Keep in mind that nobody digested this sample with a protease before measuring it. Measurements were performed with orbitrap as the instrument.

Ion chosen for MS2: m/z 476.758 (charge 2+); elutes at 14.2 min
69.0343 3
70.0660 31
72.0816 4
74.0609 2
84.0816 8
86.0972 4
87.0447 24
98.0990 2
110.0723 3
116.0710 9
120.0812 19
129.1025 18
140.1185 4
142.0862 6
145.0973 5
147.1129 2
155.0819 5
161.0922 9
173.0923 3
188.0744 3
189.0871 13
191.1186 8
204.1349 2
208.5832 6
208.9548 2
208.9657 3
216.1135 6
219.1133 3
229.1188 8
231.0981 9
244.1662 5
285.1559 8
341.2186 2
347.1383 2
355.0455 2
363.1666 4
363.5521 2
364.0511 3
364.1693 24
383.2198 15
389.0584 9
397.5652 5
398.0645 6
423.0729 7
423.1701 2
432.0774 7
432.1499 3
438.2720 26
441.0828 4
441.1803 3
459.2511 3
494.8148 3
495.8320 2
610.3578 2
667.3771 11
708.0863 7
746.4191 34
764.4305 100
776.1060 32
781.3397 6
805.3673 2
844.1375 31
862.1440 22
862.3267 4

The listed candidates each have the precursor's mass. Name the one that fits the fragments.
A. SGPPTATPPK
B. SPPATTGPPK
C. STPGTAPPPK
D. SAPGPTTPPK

C - STPGTAPPPK. Matched b and y ions stand at 3 for A, 3 for B, 8 for C and 3 for D.

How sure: 99%
Interpreted peaks:
147.1129,y1+
244.1662,y2+
341.2186,y3+
438.2720,y4+
610.3578,y6+
667.3771,y7+
764.4305,y8+
189.0871,b2+
129.1025,y1-H2O+
746.4191,y8-H2O+
161.0922,a2+
70.0660,immonium P
74.0609,immonium T
84.0816,immonium K-NH3